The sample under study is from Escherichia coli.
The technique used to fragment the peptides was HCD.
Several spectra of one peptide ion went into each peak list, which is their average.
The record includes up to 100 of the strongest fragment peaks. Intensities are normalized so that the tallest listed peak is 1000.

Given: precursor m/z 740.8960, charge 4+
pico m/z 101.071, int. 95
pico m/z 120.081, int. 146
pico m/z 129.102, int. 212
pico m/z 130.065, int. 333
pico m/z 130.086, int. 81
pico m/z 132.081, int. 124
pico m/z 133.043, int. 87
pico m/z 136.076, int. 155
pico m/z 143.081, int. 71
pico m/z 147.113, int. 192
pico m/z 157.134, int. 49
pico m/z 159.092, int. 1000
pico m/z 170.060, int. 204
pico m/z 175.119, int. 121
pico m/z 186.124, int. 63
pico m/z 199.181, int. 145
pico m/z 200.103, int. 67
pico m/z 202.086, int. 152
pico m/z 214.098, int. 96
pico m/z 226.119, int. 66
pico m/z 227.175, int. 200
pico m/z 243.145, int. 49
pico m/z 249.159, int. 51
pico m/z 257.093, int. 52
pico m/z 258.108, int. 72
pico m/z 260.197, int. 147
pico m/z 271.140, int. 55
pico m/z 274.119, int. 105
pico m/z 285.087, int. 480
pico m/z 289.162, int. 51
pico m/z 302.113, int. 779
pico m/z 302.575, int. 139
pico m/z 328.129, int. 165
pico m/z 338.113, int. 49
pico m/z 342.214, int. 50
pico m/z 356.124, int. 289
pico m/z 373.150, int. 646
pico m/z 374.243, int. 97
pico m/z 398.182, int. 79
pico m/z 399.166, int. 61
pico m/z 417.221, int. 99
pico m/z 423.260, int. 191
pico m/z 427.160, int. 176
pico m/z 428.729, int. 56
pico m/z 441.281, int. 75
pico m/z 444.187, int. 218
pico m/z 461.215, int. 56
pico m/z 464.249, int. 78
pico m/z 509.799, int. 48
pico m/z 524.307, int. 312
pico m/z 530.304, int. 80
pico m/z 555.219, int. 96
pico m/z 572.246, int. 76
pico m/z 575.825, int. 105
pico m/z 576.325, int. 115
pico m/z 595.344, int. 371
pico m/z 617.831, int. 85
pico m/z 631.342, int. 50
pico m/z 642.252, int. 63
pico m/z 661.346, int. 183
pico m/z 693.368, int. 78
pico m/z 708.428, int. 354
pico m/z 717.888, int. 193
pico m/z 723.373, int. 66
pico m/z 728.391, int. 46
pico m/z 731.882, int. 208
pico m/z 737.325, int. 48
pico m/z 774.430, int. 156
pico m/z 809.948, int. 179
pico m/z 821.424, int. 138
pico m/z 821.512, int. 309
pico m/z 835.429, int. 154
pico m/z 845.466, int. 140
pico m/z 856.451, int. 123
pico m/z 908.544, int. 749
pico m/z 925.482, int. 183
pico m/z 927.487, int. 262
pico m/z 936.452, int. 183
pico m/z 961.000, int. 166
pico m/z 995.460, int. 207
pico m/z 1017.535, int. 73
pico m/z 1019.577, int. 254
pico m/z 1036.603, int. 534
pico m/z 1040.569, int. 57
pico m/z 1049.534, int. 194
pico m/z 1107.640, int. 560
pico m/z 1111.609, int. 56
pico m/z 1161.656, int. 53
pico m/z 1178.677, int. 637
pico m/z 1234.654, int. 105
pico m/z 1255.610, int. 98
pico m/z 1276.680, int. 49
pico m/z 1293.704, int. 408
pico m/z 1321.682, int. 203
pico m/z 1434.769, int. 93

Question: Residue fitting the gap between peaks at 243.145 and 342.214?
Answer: The peaks are 99.069 apart, matching valine (V) with residue mass 99.068.

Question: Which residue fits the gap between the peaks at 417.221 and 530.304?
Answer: Gap: 113.083 | Match: leucine or isoleucine (L/I) | Residue mass: 113.084

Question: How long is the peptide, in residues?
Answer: 28 residues in total.

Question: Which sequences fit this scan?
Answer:
1. NKVVTEGAGALAC[Carbamidomethyl]AALLSGKLDQYIQNR	almost certain, 99%

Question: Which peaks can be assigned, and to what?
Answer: 175.119 y1 +R, 289.162 y2 +N, 417.221 y3 +Q, 530.304 y4 +I, 693.368 y5 +Y, 821.424 y6 +Q, 936.452 y7 +D, 1049.534 y8 +L, 1234.654 y10 +GK, 617.831 y10++, 1321.682 y11 +S, 661.346 y11++, 1434.769 y12 +L, 717.888 y12++, 774.430 y13++ +L, 809.948 y14++ +A, 845.466 y15++ +A, 925.482 y16++ +C[Carbamidomethyl], 961.000 y17++ +A, 1017.535 y18++ +L, 243.145 b2 +NK, 342.214 b3 +V, 441.281 b4 +V, 728.391 b7 +TEG, 856.451 b9 +AG, 428.729 b9++, 927.487 b10 +A, 464.249 b10++, 1040.569 b11 +L, 1111.609 b12 +A, 226.119 b2-NH3, 200.103 internal AGA, 258.108 internal EGA, 101.071 Q immonium, 133.043 C(cam) immonium, 136.076 Y immonium

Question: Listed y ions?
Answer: y1, y2, y3, y4, y5, y6, y7, y8, y10, y11, y12, y13, y14, y15, y16, y17 and y18.

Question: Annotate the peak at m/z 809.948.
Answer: Ion: y14++. m/z: 809.948. Corresponds to the last 14 residues (ALLSGKLDQYIQNR), charge 2+.

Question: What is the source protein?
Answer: L-threonine dehydratase catabolic TdcB (tdcB, P0AGF6), residues 277 to 304.